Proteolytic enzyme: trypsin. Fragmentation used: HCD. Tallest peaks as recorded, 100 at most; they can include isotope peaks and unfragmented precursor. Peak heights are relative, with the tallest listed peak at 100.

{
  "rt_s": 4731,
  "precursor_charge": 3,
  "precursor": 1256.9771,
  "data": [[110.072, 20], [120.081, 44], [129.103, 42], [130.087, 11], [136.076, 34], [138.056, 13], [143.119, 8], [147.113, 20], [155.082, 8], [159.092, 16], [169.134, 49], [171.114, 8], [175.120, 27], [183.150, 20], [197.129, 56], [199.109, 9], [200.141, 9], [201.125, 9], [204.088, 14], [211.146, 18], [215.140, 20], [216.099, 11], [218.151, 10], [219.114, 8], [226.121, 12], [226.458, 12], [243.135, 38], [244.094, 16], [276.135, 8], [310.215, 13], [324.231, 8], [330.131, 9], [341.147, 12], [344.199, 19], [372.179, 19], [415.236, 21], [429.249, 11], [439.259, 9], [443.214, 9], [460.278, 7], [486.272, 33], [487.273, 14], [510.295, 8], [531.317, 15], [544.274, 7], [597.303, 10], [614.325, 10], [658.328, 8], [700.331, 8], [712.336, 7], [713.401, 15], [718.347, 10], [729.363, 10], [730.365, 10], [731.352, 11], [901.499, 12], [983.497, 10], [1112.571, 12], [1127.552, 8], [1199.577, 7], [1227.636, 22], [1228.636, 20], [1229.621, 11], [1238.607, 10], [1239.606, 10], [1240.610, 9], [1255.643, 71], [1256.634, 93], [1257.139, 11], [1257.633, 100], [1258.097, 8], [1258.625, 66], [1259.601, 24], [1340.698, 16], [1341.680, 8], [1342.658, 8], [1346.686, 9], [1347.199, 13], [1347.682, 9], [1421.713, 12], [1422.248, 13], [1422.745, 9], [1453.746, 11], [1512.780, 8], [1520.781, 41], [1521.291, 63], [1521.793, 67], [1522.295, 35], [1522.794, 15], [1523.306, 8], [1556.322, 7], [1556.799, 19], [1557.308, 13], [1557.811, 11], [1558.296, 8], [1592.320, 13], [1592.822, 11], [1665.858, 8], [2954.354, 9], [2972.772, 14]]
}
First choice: NEPVFAAPTPIINPILREEMANESYEQAIAALEK (strong)
Modified residues: none
Elemental formula: C168H266N42O54S
Calculated mass: 3767.9080 Da
Bond coverage: 8 of 33
Measured neutral mass: 3767.909 Da
Order taken from the database: N1-E2, V4-A6, P8-T9, P10-I29, A31-E33
Ion assignments:
1521.793,y27++ 2nd isotope
1521.291,y27++ isotope
120.081,immonium F
129.103,y1-H2O
1520.781,y27++
1522.295,y27++ 3rd isotope
136.076,immonium Y
486.272,int PVFAA
415.236,int PVFA
147.113,y1
344.199,int PVF
244.094,b2
531.317,y5
487.273,int PVFAA isotope
341.147,b3
1421.713,y25++
216.099,a2
130.087,y1-NH3
729.363,b7
730.365,b7 isotope
658.328,b6
324.231,int PII
460.278,y4
1556.322,y28++
712.336,b7-NH3